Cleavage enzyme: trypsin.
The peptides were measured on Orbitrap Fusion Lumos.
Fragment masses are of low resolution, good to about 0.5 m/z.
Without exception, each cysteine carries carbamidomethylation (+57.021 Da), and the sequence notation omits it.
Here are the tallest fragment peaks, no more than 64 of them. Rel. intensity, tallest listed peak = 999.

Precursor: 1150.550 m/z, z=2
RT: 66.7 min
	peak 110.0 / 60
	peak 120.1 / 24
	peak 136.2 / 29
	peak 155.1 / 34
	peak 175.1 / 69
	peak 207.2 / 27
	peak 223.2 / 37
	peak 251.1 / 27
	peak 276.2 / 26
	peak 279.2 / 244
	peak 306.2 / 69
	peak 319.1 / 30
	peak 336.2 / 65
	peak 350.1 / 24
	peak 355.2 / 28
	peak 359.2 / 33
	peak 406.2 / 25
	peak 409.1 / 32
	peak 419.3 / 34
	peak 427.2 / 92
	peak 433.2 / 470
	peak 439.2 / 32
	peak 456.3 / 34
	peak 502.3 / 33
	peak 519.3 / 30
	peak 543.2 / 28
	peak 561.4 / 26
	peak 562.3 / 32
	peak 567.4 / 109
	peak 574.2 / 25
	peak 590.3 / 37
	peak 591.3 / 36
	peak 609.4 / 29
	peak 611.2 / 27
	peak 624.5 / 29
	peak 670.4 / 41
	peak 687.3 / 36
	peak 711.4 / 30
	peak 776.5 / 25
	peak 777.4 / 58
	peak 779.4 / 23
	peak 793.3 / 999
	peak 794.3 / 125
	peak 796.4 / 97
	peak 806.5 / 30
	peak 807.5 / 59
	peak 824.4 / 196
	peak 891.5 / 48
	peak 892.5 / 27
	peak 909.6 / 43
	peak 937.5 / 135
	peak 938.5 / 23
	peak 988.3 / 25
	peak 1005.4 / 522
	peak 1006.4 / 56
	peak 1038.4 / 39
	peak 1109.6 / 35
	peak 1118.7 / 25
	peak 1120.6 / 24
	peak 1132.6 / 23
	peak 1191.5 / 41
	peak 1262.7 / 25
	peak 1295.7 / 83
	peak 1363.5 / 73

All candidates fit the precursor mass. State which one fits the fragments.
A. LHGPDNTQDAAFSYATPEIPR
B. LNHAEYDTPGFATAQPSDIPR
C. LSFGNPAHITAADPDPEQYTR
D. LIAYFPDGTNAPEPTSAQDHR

Option C. How many b and y ions does each candidate match? 5 for A, 1 for B, 20 for C and 2 for D.

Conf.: almost certain
What each peak is: 793.3 is y6, 1005.4 is y8, 824.4 is b8, 937.5 is b9, 794.3 is y6 isotope, 567.4 is y4, 796.4 is a8, 1295.7 is b13, 1363.5 is y12, 175.1 is y1, 110.0 is H immonium, 1006.4 is y8 isotope, 909.6 is a9, 1191.5 is y10, 670.4 is b7-17, 1038.4 is b10, 687.3 is b7, 1109.6 is b11, 502.3 is b5-17, 439.2 is y3, 806.5 is b8-18, 519.3 is b5, 136.2 is Y immonium, 276.2 is y2, 1262.7 is y11, 120.1 is F immonium, 1120.6 is y9, 938.5 is b9 isotope